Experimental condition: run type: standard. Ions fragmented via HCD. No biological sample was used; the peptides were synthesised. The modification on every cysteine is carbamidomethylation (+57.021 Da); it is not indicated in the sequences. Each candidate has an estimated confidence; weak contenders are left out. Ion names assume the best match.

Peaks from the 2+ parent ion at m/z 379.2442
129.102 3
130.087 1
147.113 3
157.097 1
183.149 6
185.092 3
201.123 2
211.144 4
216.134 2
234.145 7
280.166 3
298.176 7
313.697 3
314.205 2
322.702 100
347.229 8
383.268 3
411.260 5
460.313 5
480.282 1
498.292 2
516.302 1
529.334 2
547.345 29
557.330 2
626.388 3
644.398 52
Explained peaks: 147.113 y1; 234.145 y2; 347.229 y3; 460.313 y4; 547.345 y5; 644.398 y6; 322.702 y6(2+); 211.144 b2; 298.176 b3; 411.260 b4; 129.102 y1-18; 130.087 y1-17; 216.134 y2-18; 529.334 y5-18; 626.388 y6-18; 313.697 y6-18(2+); 280.166 b3-18; 183.149 a2; 383.268 a4; 157.097 int PS-28; 185.092 int PS; 201.123 int SI; 314.205 int SIL; 498.292 int PSILS
Top hit: LPSILSK
Conf.: 0.99
Modifications: none | Calculated monoisotopic mass: 756.4745 Da | Backbone bonds with an ion: 6 of 6 | Precursor neutral mass: 756.474 Da